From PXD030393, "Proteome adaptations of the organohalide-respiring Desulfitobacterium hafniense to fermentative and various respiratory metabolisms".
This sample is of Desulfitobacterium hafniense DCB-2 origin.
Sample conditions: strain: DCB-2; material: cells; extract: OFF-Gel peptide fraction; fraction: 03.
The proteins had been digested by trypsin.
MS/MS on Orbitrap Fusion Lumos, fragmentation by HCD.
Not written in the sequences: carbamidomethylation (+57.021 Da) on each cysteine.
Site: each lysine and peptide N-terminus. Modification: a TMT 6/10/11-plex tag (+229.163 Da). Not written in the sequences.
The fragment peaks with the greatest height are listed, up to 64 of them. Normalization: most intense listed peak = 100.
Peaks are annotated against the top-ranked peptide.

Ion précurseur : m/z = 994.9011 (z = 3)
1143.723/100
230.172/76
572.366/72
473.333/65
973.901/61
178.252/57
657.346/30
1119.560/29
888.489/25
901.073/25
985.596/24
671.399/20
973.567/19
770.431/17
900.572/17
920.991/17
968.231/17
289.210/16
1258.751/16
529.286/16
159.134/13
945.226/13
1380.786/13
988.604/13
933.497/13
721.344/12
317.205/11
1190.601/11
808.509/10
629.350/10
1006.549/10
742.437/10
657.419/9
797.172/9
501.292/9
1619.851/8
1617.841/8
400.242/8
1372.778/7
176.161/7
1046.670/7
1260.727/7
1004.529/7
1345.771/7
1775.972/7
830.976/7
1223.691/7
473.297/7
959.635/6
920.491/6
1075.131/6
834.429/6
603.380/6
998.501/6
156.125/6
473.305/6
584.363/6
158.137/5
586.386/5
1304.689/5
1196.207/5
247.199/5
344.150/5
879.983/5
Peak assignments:
473.333 y(2)
959.635 y(4)
1046.670 y(5)
1143.723 y(6)
572.366 y(6)^2
1258.751 y(7)
808.509 y(8)^2
900.572 y(10)^2
1075.131 y(13)^2
317.205 b(1)
721.344 b(4)
834.429 b(5)
920.491 b(12)^2
584.363 y(3)-18
400.242 b(2)-64
529.286 b(3)-64
657.346 b(4)-64
770.431 b(5)-64
933.497 b(6)-64
1004.529 b(7)-64
1119.560 b(8)-64
1190.601 b(9)-64
1775.972 b(12)-64
289.210 a(1)
973.567 prec-64^3
657.419 internal DAIK
671.399 internal PSKE
230.172 whole tag
901.073 y(10)^2 isotope
973.901 prec-64^3 isotope
Sequence: SM(ox)EQIYADAIKDPSKEPK
Confidence: 99%
Precursor error: +8.7 ppm; Share of listed intensity explained: 66%; Cleavages seen: 10 of 17; Source protein: CO-methylating acetyl-CoA synthase (Dhaf_2797, B8FXA2); Protein positions: 2-19; Organism: Desulfitobacterium hafniense; Residues the ladder does not order: M2-Q4, Y6-D8, A9-I10, K15-E16, P17-K18